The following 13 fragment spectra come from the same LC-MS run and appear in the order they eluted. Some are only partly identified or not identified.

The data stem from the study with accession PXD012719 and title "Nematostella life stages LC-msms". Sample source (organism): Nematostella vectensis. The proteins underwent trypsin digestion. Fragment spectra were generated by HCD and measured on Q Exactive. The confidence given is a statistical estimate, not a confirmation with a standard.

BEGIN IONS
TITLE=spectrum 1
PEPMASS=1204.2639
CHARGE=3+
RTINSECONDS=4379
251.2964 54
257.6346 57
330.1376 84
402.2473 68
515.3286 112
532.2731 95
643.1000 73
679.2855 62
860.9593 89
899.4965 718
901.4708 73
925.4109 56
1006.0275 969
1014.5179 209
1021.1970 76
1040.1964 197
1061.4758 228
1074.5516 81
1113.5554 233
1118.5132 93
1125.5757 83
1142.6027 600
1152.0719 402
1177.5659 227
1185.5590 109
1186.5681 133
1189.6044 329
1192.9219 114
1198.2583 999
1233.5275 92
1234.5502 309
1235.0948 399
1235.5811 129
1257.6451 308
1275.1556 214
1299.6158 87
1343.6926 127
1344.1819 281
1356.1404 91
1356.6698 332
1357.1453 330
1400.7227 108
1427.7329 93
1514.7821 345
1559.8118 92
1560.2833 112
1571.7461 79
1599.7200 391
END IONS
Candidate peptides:
* GSQGYGFNLHGDKTHPGQTISAVDKDSPAEIGGLR via the M+1 peak, probability 90%
Mods: none
Calculated monoisotopic mass: 3608.7608 Da
Explained intensity: 57%
Bond coverage: 15 of 34
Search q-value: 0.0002
Taxon: Nematostella vectensis
Explained peaks:
402.2473 y4
515.3286 y5
899.4965 y9
1014.5179 y10
1142.6027 y11
1257.6451 y12
1427.7329 y14
1514.7821 y15
1006.0275 y20++
1074.5516 y21++
1275.1556 y25++
1343.6926 y26++
330.1376 b4
1061.4758 b10
1118.5132 b11
1233.5275 b12
1599.7200 b15
1356.1404 b26++
1125.5757 y11-NH3
679.2855 b7-H2O
1198.2583 p-NH3+++

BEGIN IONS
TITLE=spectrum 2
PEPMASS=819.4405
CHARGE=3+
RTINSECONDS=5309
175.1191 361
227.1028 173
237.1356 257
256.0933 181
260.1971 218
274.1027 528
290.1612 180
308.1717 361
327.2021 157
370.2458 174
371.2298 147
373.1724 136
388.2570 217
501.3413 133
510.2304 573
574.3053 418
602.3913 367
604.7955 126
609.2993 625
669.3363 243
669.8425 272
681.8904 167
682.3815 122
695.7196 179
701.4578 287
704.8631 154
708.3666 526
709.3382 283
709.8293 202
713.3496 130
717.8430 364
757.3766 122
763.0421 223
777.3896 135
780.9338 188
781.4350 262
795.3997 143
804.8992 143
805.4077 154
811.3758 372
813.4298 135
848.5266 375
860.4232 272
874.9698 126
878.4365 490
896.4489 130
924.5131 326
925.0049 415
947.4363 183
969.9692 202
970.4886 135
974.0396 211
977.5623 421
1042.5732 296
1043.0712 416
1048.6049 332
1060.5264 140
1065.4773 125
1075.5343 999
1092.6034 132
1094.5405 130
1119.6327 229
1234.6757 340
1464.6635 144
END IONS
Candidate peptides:
* [Carbamidomethyl]-SEVHVVSTPTKDAAEFVTIQLK, probability 70%
* SE[Carbamidomethyl]VHVVSTPTKDAAEFVTIQLK, probability 5%
Explained peaks, assuming the first:
260.1971 y2
388.2570 y3
501.3413 y4
602.3913 y5
701.4578 y6
848.5266 y7
977.5623 y8
1048.6049 y9
1119.6327 y10
1234.6757 y11
681.8904 y12++
780.9338 y14++
874.9698 y16++
924.5131 y17++
974.0396 y18++
1042.5732 y19++
274.1027 b2
373.1724 b3
510.2304 b4
609.2993 b5
708.3666 b6
795.3997 b7
896.4489 b8
1094.5405 b10
669.3363 b12++
704.8631 b13++
804.8992 b15++
878.4365 b16++
370.2458 y3-H2O
371.2298 y3-NH3
256.0933 b2-H2O
777.3896 b7-H2O
969.9692 b18-NH3++
813.4298 p-H2O+++
237.1356 internal VH
327.2021 internal PTK
669.8425 b12++ isotope
781.4350 y14++ isotope
805.4077 b15++ isotope
1043.0712 y19++ isotope

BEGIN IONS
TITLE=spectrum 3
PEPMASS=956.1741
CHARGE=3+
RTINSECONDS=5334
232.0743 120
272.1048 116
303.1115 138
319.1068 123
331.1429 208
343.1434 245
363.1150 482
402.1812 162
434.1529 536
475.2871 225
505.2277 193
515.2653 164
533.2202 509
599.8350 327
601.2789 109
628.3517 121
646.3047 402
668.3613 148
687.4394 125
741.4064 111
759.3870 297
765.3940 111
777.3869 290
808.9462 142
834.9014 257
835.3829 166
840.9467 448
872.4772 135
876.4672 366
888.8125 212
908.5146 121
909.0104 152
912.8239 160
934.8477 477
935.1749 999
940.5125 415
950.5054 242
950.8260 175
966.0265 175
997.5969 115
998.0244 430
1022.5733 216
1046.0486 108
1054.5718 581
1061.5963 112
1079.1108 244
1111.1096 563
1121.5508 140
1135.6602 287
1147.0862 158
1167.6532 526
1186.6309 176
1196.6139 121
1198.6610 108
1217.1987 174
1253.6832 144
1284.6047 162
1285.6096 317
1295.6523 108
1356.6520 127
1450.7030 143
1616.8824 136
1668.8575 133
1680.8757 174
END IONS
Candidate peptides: unassigned

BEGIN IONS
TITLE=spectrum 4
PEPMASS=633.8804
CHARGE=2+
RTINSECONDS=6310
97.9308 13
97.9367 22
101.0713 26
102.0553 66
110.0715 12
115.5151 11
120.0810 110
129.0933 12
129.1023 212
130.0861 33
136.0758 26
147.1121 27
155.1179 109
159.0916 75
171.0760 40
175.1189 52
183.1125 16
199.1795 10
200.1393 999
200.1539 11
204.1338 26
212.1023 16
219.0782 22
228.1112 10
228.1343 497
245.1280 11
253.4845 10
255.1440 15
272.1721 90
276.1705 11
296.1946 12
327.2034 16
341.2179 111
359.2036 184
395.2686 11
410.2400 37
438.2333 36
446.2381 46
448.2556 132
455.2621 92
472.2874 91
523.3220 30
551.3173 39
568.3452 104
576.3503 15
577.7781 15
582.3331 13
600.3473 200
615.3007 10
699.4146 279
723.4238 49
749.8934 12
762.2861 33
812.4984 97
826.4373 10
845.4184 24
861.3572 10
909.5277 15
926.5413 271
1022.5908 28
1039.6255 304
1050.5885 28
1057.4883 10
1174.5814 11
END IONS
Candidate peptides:
* [Carbamidomethyl]-GILNLVQISPR, probability 65%
Explained peaks:
175.1189 y1
272.1721 y2
359.2036 y3
472.2874 y4
600.3473 y5
699.4146 y6
812.4984 y7
926.5413 y8
1039.6255 y9
228.1343 b2
341.2179 b3
455.2621 b4
568.3452 b5
255.1440 y2-NH3
582.3331 y5-H2O
1022.5908 y9-NH3
438.2333 b4-NH3
551.3173 b5-NH3
200.1393 a2
327.2034 internal NLV
101.0713 Imm-Q

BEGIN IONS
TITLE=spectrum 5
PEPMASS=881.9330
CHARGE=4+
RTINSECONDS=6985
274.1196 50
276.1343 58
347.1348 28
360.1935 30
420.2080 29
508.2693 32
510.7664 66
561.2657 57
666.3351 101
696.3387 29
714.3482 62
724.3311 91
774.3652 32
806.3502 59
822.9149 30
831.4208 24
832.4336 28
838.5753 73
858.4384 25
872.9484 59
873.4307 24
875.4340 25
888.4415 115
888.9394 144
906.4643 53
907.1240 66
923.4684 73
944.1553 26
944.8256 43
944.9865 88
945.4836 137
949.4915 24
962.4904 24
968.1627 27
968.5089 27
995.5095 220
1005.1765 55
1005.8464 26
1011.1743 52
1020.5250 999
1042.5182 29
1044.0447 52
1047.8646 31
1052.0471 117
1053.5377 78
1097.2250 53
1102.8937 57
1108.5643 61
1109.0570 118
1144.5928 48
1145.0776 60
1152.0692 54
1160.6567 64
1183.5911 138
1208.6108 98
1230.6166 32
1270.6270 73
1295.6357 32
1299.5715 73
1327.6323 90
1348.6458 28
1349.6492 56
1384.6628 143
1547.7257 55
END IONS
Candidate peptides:
* GC[Carbamidomethyl]FQEALKEGDGQLTLNSLIEHYKELEGSEK via the M+2 peak, probability 90%
Mods: carbamidomethylation on C2
Calculated monoisotopic mass: 3521.6984 Da
Explained intensity: 26%
Bond coverage: 12 of 30
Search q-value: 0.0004
Taxon: Nematostella vectensis
Explained peaks:
420.2080 y4
1348.6458 y11
831.4208 y14++
888.4415 y15++
944.9865 y16++
995.5095 y17++
1052.0471 y18++
1144.5928 y20++
1230.6166 y22++
906.4643 y24+++
944.1553 y25+++
1053.5377 y28+++
806.3502 b7
822.9149 y14-NH3++
888.9394 y15++ isotope
945.4836 y16++ isotope
1349.6492 y11 isotope

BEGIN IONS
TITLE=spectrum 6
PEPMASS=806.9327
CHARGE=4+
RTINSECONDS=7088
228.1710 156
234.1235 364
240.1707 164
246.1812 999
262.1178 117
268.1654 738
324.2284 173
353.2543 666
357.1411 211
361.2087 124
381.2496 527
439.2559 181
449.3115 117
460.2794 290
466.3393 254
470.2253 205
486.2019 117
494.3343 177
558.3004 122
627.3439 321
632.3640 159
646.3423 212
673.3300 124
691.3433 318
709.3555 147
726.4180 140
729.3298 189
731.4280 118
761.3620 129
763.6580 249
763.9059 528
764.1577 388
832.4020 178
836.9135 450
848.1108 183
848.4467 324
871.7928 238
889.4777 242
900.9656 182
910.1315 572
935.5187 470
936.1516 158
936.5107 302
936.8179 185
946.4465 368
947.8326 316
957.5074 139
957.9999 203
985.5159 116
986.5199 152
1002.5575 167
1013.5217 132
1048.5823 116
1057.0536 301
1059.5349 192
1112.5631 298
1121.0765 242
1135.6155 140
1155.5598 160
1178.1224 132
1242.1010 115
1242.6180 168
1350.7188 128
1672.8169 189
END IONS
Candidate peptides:
* IGPLLDASTIQAQIKPC[Carbamidomethyl]LDKLNADADVDVK via the M+3 peak, probability 95%
Mods: carbamidomethylation on C17
Calculated monoisotopic mass: 3220.7013 Da
Explained intensity: 65%
Bond coverage: 19 of 29
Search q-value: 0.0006
Taxon: Nematostella vectensis
Explained peaks:
246.1812 y2
361.2087 y3
460.2794 y4
646.3423 y6
761.3620 y7
832.4020 y8
946.4465 y9
1059.5349 y10
1672.8169 y15
836.9135 y15++
900.9656 y16++
957.5074 y17++
1057.0536 y19++
1121.0765 y20++
848.1108 y23+++
871.7928 y24+++
910.1315 y25+++
947.8326 y26+++
985.5159 y27+++
763.6580 y28++++
268.1654 b3
381.2496 b4
494.3343 b5
228.1710 y2-H2O
1112.5631 y20-NH3++
240.1707 a3
353.2543 a4
466.3393 a5
324.2284 internal PLL
439.2559 internal PLLD
486.2019 internal PC[Carbamidomethyl]LD
763.9059 y28++++ isotope
764.1577 y28++++ 2nd isotope
848.4467 y23+++ isotope

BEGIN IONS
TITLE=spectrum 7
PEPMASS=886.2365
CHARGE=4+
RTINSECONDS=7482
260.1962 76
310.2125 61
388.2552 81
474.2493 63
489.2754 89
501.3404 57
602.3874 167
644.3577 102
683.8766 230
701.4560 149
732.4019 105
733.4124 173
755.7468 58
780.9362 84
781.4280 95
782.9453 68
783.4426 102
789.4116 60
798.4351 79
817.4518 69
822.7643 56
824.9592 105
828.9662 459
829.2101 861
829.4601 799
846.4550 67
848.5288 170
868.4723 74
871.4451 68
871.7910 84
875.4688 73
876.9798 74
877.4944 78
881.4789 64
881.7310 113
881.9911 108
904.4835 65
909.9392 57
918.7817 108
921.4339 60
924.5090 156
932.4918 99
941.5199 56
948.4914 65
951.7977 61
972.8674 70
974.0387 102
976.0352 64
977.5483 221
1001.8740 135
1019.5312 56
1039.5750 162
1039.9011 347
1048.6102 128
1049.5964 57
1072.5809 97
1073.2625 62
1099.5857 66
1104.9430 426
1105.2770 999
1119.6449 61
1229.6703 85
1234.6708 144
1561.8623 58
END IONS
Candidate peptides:
* EVPVLSTLFRSEVHVVSTPTKDAAEFVTIQLK via the M+1 peak, probability 99%
Mods: none
Calculated monoisotopic mass: 3539.9239 Da
Explained intensity: 63%
Bond coverage: 18 of 31
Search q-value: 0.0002
Taxon: Nematostella vectensis
Explained peaks:
260.1962 y2
388.2552 y3
501.3404 y4
602.3874 y5
701.4560 y6
848.5288 y7
1048.6102 y9
1119.6449 y10
1234.6708 y11
732.4019 y13++
780.9362 y14++
924.5090 y17++
974.0387 y18++
972.8674 y26+++
1001.8740 y27+++
1072.5809 y29+++
1104.9430 y30+++
828.9662 y30++++
1229.6703 b11
1039.5750 b19++
789.4116 b14-NH3++
881.4789 p-H2O++++
881.7310 p-NH3++++
310.2125 internal PVL
829.2101 y30++++ isotope
829.4601 y30++++ 2nd isotope
1105.2770 y30+++ isotope

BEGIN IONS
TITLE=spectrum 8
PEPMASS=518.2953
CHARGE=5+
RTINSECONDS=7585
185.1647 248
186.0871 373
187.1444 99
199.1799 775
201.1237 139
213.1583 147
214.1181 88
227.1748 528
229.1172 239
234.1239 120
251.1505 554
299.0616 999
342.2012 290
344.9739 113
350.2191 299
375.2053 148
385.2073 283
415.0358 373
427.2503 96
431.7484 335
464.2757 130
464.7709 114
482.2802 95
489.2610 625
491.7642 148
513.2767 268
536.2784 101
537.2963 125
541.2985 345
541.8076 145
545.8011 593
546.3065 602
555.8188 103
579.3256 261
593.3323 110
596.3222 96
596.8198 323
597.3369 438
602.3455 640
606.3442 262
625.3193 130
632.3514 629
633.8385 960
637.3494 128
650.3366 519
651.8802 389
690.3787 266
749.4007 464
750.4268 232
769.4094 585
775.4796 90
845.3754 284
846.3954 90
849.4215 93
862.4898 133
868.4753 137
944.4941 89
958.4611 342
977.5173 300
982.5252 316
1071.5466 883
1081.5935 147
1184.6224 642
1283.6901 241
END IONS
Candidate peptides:
* LLIDTAHSYGIVVLLDIVHSHAAK via the M+2 peak, probability 90%
Mods: none
Calculated monoisotopic mass: 2584.4377 Da
Explained intensity: 48%
Bond coverage: 11 of 23
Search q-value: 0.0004
Taxon: Nematostella vectensis
Explained peaks:
513.2767 y5
650.3366 y6
749.4007 y7
375.2053 y7++
862.4898 y8
431.7484 y8++
977.5173 y9
489.2610 y9++
545.8011 y10++
602.3455 y11++
651.8802 y12++
227.1748 b2
1071.5466 b10
536.2784 b10++
1184.6224 b11
1283.6901 b12
201.1237 y2-NH3
199.1799 a2
185.1647 internal IV-CO
213.1583 internal IV
229.1172 internal ID
342.2012 internal LID
350.2191 internal IVH
546.3065 y10++ isotope

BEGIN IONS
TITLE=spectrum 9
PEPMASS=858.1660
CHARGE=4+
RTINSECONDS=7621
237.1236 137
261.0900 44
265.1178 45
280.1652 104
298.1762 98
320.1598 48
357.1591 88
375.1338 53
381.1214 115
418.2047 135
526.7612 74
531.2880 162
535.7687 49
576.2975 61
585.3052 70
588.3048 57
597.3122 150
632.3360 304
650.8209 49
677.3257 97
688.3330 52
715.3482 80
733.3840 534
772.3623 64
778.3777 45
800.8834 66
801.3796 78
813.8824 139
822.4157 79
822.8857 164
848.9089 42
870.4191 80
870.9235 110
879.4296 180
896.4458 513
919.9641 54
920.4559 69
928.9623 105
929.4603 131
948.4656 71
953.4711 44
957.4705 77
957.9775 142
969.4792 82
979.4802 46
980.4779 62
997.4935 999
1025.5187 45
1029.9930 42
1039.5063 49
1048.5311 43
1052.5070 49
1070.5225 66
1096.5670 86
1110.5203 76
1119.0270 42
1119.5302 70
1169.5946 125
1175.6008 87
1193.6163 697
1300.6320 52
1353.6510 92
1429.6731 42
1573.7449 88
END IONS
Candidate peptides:
* [Delta:H(2)C(2)]-TKHENSVFTVMENTLVGYC[Carbamidomethyl]PVTYTTLNER, probability 35%
Explained peaks:
418.2047 y3
531.2880 y4
632.3360 y5
733.3840 y6
896.4458 y7
997.4935 y8
1096.5670 y9
1193.6163 y10
597.3122 y10++
1353.6510 y11
677.3257 y11++
1573.7449 y13
822.4157 b7
969.4792 b8
1070.5225 b9
535.7687 b9++
1169.5946 b10
585.3052 b10++
1300.6320 b11
650.8209 b11++
1429.6731 b12
715.3482 b12++
772.3623 b13++
822.8857 b14++
879.4296 b15++
928.9623 b16++
957.4705 b17++
1119.0270 b19++
979.4802 y8-H2O
980.4779 y8-NH3
1175.6008 y10-H2O
588.3048 y10-H2O++
1052.5070 b9-H2O
526.7612 b9-H2O++
576.2975 b10-H2O++
813.8824 b14-H2O++
870.4191 b15-H2O++
870.9235 b15-NH3++
919.9641 b16-H2O++
920.4559 b16-NH3++
948.4656 b17-H2O++
1029.9930 b18-H2O++
1110.5203 b19-NH3++
237.1236 internal TY-CO
261.0900 internal ME
265.1178 internal TY
280.1652 internal PVT-H2O
298.1762 internal PVT
320.1598 internal VGY
357.1591 internal C[Carbamidomethyl]PV
375.1338 internal MEN
381.1214 internal GYC[Carbamidomethyl]
929.4603 b16++ isotope
957.9775 b17++ isotope
1119.5302 b19++ isotope

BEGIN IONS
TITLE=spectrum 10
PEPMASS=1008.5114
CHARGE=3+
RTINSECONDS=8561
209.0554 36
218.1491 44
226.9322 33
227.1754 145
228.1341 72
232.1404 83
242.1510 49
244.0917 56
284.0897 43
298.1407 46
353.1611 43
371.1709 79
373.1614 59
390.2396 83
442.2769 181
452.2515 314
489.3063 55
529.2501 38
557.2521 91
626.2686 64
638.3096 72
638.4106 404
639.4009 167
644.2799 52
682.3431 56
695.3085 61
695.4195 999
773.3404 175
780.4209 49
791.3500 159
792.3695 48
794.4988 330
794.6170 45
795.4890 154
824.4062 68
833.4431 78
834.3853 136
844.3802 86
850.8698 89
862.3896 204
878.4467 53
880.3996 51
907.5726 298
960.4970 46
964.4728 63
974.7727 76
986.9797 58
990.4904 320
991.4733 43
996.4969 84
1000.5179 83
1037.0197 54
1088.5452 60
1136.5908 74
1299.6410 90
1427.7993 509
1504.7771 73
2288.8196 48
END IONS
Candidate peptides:
* IIYVGSAEC[Carbamidomethyl]SDYDQVLDSVLVGPVPIGR via the M+2 peak, probability 85%
Mods: carbamidomethylation on C9
Calculated monoisotopic mass: 3020.5165 Da
Explained intensity: 27%
Bond coverage: 8 of 27
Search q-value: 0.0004
Taxon: Nematostella vectensis
Explained peaks:
232.1404 y2
442.2769 y4
695.4195 y7
907.5726 y9
227.1754 b2
390.2396 b3
489.3063 b4
833.4431 b8

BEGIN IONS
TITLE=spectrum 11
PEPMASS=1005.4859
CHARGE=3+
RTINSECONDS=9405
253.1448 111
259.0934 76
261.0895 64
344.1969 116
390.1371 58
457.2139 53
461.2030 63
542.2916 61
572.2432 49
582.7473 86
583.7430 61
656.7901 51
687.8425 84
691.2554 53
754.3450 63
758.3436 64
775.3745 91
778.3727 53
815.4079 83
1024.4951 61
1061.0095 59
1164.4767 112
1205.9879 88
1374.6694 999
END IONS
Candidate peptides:
* QM[Oxidation]VVSDVMEEFLTIPAYEVLC[Carbamidomethyl]NPSPK via the M+2 peak, probability 55%
Explained peaks:
542.2916 y5
815.4079 y7
1374.6694 y12
687.8425 y12++
775.3745 b7
1164.4767 b10
457.2139 b4-NH3
758.3436 b7-NH3
259.0934 internal EE
261.0895 internal ME
461.2030 internal PAYE

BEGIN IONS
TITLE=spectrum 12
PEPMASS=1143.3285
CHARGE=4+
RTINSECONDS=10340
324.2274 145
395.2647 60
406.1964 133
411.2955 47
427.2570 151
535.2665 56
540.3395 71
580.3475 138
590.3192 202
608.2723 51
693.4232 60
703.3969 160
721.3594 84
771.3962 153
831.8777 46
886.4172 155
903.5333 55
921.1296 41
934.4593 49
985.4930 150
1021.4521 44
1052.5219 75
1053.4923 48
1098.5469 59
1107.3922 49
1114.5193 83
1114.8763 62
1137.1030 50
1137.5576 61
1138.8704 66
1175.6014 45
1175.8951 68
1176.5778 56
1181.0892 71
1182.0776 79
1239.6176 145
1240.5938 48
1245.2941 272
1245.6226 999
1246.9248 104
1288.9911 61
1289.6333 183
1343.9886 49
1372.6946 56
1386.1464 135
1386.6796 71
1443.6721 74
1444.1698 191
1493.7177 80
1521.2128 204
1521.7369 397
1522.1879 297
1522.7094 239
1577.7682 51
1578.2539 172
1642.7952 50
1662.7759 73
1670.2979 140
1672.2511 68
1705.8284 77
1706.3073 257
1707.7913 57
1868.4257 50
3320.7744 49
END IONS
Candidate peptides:
* LAIIEYMPLLAGQLGVDFFDEKLNTLC[Carbamidomethyl]MSWLVDHVC[Carbamidomethyl]SIR via the M+3 peak, probability 85%
Mods: carbamidomethylation on C27 and carbamidomethylation on C36
Calculated monoisotopic mass: 4566.2823 Da
Explained intensity: 47%
Bond coverage: 15 of 38
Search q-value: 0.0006
Taxon: Nematostella vectensis
Explained peaks:
535.2665 y4
771.3962 y6
886.4172 y7
985.4930 y8
1662.7759 y13
831.8777 y13++
1052.5219 y17++
1181.0892 y19++
1521.2128 y25++
1577.7682 y26++
1670.2979 y28++
1705.8284 y29++
1137.5576 y29+++
1245.2941 y32+++
1288.9911 y33+++
411.2955 b4
540.3395 b5
703.3969 b6
324.2274 internal PLL
395.2647 internal PLLA
406.1964 internal IEY
427.2570 internal AIIE
580.3475 internal PLLAGQ
1245.6226 y32+++ isotope

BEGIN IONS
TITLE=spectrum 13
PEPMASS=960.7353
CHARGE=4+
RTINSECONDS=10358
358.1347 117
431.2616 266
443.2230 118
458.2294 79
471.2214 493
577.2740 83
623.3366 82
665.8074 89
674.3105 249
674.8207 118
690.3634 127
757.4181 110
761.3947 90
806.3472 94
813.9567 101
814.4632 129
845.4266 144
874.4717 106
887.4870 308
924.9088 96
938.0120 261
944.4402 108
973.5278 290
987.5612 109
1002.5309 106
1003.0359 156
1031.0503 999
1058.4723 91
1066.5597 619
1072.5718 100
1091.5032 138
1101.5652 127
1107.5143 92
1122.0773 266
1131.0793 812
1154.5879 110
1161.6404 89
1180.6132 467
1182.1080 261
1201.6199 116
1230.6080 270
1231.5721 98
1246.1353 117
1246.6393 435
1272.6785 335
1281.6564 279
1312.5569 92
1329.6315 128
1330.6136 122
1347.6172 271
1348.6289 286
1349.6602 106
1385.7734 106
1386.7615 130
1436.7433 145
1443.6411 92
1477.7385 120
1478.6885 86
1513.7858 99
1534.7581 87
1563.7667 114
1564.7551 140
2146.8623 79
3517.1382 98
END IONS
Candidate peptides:
* GGQDLGDTSLFGQAMVEAGETFLQLAEVKDALDANVK via the M+2 peak, probability 90%
Mods: none
Calculated monoisotopic mass: 3836.8778 Da
Explained intensity: 66%
Bond coverage: 21 of 36
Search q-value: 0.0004
Taxon: Nematostella vectensis
Explained peaks:
431.2616 y4
845.4266 y8
973.5278 y9
1201.6199 y11
1272.6785 y12
1385.7734 y13
757.4181 y14++
813.9567 y15++
887.4870 y16++
938.0120 y17++
1002.5309 y18++
1031.0503 y19++
1066.5597 y20++
1131.0793 y21++
1180.6132 y22++
1246.1353 y23++
1281.6564 y24++
358.1347 b4
471.2214 b5
944.4402 b10
1091.5032 b11
1347.6172 b14
1122.0773 y21-H2O++
1330.6136 b14-NH3
443.2230 a5
814.4632 y15++ isotope
1003.0359 y18++ isotope
1246.6393 y23++ isotope
1348.6289 b14 isotope